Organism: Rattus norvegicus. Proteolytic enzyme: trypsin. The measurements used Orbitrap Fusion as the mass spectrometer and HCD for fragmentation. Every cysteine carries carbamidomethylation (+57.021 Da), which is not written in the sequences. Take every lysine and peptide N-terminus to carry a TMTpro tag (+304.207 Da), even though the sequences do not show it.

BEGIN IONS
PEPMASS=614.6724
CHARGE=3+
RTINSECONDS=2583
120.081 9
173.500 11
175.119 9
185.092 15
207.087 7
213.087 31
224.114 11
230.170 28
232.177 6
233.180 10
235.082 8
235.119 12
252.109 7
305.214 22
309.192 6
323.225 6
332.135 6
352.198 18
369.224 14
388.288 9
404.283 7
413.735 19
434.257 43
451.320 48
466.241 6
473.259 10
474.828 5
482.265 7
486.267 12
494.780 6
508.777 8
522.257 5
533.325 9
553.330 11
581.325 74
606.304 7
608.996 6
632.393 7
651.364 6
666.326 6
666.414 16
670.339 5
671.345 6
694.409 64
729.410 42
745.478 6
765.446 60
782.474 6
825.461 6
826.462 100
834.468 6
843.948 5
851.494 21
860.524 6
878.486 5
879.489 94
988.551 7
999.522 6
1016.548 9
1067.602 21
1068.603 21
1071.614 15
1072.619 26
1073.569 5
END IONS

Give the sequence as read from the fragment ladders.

Neutral mass 1840.995 Da (precursor m/z 614.6724, 3+).

y ladder, read from the C-terminal end, beginning with water plus a proton (19.018):
y1 451.320: +432.302 = K(+304.21)
y3 729.410: +278.090 = possibly D + Y, or F + M, or M + M(+15.99) (order not shown)
y4 826.462: +97.052 = P
Gap between the last y ion and the whole peptide (MH+): 1015.54 = residues left unassigned

b series, N-terminal end first, starting from the mass of a proton (1.007):
b1 434.257: +433.250 = E with the terminal +304.21
b2 581.325: +147.068 = F
b3 694.409: +113.084 = L/I
b4 765.446: +71.037 = A
b5 879.489: +114.043 = N
b6 1016.548: +137.059 = H

These steps get as far as EFLANHP(278.090 Da)K, leaving the gaps open. Leu and Ile weigh the same, so both are written L.

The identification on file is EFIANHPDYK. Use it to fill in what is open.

DY weighs 278.090, for the gap of 278.090.
The whole peptide comes to 1840.997 Da, against 1840.995 measured.

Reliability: high, 99%
Fragment matches:
* 120.08 = Imm-F
* 185.09 = PD-28 internal
* 213.09 = PD internal
* 224.11 = NH-28 internal
* 235.12 = HP internal
* 252.11 = NH internal
* 305.21 = whole tag
* 413.74 = y4(2+)
* 434.26 = b1
* 451.32 = y1
* 473.26 = y5-18(2+)
* 482.27 = y5(2+)
* 508.78 = b6(2+)
* 553.33 = a2
* 581.33 = b2
* 606.30 = b8-17(2+)
* 609.00 = p-17(3+)
* 666.41 = a3
* 694.41 = b3
* 729.41 = y3
* 765.45 = b4
* 826.46 = y4
* 851.49 = a5
* 879.49 = b5
* 988.55 = a6
* 999.52 = b6-17
* 1016.55 = b6